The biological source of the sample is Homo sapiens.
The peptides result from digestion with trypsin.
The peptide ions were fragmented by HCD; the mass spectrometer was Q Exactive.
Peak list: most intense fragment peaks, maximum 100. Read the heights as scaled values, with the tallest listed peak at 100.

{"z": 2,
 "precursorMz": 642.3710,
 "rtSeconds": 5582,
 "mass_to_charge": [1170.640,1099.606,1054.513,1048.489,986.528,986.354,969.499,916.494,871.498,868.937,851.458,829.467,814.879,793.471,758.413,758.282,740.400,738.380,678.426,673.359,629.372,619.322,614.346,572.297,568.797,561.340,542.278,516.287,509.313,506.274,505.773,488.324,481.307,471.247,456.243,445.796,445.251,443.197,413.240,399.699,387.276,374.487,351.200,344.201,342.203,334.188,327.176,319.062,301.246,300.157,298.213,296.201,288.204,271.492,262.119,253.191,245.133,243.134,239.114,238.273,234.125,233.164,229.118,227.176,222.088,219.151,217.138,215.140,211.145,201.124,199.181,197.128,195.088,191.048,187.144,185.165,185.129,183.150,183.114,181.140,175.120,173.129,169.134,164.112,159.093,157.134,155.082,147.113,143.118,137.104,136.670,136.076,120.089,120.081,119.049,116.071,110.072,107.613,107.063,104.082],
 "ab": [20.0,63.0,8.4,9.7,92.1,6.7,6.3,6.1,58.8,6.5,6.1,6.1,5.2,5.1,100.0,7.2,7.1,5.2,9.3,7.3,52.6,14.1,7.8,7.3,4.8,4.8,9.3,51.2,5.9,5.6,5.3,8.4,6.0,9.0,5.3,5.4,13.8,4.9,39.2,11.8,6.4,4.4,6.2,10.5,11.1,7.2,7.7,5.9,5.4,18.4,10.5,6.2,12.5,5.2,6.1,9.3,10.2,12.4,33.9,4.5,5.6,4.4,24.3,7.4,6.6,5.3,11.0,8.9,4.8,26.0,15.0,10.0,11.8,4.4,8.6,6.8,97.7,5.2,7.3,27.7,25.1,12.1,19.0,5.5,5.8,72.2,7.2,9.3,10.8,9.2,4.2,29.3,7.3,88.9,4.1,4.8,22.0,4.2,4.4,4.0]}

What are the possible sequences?
LALDIEIATYR[Label:13C(6)] (fairly confident) or LALDLEIATYR[Label:13C(6)] (doubtful)

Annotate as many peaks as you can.
  136.076 immonium Y
  157.134 a2+
  164.112 y1-NH3+
  181.140 y1+
  185.129 b2+
  201.124 LD-CO internal
  215.140 IE-CO internal
  229.118 LD internal
  243.134 IE internal
  298.213 b3+
  300.157 ALD internal
  327.176 y2-NH3+
  342.203 LDI internal
  344.201 y2+
  413.240 b4+
  445.251 y3+
  471.247 LDIE internal
  516.287 y4+
  629.372 y5+
  740.400 y6-H2O+
  758.413 y6+
  871.498 y7+
  969.499 y8-NH3+
  986.528 y8+
  1099.606 y9+
  1170.640 y10+

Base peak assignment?
m/z 758.413 = y6+; the last 6 residues (EIATYR), charge 1+.

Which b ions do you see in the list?
b2, b3 and b4.